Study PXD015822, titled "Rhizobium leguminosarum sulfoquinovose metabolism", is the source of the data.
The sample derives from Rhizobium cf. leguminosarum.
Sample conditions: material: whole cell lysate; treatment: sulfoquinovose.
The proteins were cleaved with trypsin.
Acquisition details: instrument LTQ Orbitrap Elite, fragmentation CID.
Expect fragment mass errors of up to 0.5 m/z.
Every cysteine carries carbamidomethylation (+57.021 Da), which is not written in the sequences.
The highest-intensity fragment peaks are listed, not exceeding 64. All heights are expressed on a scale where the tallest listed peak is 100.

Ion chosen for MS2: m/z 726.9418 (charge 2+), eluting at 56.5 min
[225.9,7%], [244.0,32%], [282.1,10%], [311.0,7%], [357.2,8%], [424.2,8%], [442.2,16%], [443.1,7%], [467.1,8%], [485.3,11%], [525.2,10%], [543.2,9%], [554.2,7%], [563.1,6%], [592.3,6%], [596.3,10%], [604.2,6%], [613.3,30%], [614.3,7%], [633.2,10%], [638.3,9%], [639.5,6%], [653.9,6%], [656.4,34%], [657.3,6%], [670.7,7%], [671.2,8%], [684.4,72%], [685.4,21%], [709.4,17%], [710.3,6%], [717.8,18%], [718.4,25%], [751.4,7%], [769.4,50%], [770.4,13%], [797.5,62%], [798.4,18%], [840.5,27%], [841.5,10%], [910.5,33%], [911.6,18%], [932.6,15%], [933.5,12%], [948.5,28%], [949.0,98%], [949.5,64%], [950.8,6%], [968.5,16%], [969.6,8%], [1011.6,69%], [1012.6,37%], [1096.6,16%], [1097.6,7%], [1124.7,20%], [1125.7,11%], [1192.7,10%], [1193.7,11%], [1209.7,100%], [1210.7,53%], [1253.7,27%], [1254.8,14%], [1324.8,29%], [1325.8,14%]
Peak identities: 244.0 is y2 +PK; 357.2 is y3 +L; 485.3 is y4 +Q; 613.3 is y5 +Q; 684.4 is y6 +A; 797.5 is y7 +L; 910.5 is y8 +L; 1011.6 is y9 +T; 1124.7 is y10 +I; 1253.7 is y11 +E; 1324.8 is y12 +A; 442.2 is b4; 543.2 is b5 +T; 656.4 is b6 +L; 769.4 is b7 +L; 840.5 is b8 +A; 968.5 is b9 +Q; 1096.6 is b10 +Q; 1209.7 is b11 +L; 596.3 is y5-NH3; 311.0 is b3-H2O; 424.2 is b4-H2O; 525.2 is b5-H2O; 638.3 is b6-H2O; 751.4 is b7-H2O; 1192.7 is b11-NH3; 717.8 is parent-H2O^2+; 614.3 is y5 M+1; 657.3 is b6 M+1; 685.4 is y6 M+1; 770.4 is b7 M+1; 798.4 is y7 M+1; 841.5 is b8 M+1; 911.6 is y8 M+1; 969.6 is b9 M+1; 1012.6 is y9 M+1; 1097.6 is b10 M+1; 1125.7 is y10 M+1; 1210.7 is b11 M+1; 1254.8 is y11 M+1; 1325.8 is y12 M+1
Peptide: KAEITLLAQQLPK
Conf.: 0.99
PTMs: none | Formula: C66H117N17O19 | Precursor error: -1.5 ppm | Share of listed intensity explained: 72% | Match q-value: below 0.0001 | Measured neutral mass: 1451.869 Da